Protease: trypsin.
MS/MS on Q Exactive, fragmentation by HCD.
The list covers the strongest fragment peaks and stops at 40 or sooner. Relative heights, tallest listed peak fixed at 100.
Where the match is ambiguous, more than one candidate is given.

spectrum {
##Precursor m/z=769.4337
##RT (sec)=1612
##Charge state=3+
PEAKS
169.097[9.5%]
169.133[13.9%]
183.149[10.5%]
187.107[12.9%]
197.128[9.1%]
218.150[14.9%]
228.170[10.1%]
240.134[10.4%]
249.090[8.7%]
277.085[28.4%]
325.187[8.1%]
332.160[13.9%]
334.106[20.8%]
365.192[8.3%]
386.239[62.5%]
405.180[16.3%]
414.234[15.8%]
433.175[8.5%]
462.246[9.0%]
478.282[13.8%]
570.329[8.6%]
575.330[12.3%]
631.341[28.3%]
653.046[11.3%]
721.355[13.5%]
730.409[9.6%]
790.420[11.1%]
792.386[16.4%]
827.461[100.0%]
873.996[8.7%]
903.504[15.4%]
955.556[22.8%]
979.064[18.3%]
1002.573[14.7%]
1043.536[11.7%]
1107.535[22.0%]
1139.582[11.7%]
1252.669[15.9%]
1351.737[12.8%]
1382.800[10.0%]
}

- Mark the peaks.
  218.150: y2 +AK
386.239: y4 +PA
631.341: y7 +SSA
730.409: y8 +V
827.461: y9 +P
414.234: y9++
955.556: y10 +K
478.282: y10++
1382.800: y14
873.996: y17++ +NHI
979.064: y19++ +PI
653.046: y19+++
187.107: b2 +VS
1139.582: b10
1252.669: b11 +I
1351.737: b12 +V
169.097: b2-H2O
332.160: b3-H2O
169.133: internal PV-CO
197.128: internal PV
228.170: internal VK
240.134: internal APA
325.187: internal PIN
365.192: internal INH
462.246: internal PINH
575.330: internal PINHI

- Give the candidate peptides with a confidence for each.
  VSYPINHITNIVKPVSSAPAAK, 0.99
Likely interfering peptide: M[+15.9949]EGVSDIAGIDAAM[+15.9949]K (2+), giving b2 277.085, b3 334.106, b4 433.175, y7 721.355, y8 792.386, y11 1107.535